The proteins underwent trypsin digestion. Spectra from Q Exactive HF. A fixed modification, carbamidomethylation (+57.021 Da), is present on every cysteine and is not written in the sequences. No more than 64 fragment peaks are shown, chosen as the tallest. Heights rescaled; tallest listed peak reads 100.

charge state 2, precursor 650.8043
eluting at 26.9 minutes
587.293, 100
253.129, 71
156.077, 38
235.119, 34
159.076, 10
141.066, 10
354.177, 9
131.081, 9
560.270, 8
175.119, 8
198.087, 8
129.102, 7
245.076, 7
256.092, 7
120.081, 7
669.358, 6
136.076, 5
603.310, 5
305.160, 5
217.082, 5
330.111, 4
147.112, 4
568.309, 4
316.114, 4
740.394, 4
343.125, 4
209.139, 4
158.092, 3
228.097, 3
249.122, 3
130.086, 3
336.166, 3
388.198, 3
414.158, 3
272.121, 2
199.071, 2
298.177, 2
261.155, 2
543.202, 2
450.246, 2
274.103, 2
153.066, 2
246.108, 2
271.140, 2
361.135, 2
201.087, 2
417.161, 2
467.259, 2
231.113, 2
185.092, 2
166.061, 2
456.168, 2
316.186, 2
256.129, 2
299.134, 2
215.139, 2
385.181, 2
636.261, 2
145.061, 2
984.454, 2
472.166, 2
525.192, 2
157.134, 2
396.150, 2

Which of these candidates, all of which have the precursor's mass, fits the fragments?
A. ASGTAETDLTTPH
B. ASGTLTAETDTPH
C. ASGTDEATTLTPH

C, peptide ASGTDEATTLTPH. Ion types: b and y; matched: 6 for A, 5 for B and 9 for C.

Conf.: 0.99
Ion assignments: 131.081 -> a2+ | 141.066 -> b2-H2O+ | 156.077 -> y1+ | 159.076 -> b2+ | 198.087 -> b3-H2O+ | 228.097 -> int(SGT-H2O) | 235.119 -> y2-H2O+ | 246.108 -> int(SGT) | 253.129 -> y2+ | 256.092 -> int(GTD-H2O) | 274.103 -> int(GTD) | 298.177 -> int(TTL-H2O) | 299.134 -> b4-H2O+ | 316.114 -> int(DEA) | 316.186 -> int(TTL) | 336.166 -> y3-H2O+ | 354.177 -> y3+ | 361.135 -> int(SGTD) | 414.158 -> b5-H2O+ | 417.161 -> int(TDEA) | 467.259 -> y4+ | 543.202 -> b6-H2O+ | 568.309 -> y5+ | 669.358 -> y6+ | 740.394 -> y7+ | 984.454 -> y9+